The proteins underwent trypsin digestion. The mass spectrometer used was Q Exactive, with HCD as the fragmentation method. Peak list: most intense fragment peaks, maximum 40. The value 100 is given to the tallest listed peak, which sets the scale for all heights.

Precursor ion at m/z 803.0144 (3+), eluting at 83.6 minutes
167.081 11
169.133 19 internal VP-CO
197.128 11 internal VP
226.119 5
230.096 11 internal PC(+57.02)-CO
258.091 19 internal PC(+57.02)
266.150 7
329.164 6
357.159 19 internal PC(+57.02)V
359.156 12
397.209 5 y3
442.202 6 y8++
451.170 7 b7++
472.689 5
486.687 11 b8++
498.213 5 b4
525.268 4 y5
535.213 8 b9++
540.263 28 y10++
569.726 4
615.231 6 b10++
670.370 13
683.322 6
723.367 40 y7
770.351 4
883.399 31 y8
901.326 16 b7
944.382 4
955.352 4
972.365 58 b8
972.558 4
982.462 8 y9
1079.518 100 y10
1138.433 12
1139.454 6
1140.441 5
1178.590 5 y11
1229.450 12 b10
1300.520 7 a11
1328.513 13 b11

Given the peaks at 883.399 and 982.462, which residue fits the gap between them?
gap=99.063; residue=valine (V); residue mass=99.068

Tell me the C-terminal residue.
Lysine (K)

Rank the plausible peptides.
SC(+57.02)LHC(+57.02)QDAPC(+57.02)VPVC(+57.02)PTGASYK (confident)

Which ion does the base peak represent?
The peak at m/z 1079.518 is assigned to y10, which represents the last 10 residues (PVCPTGASYK), charge 1+.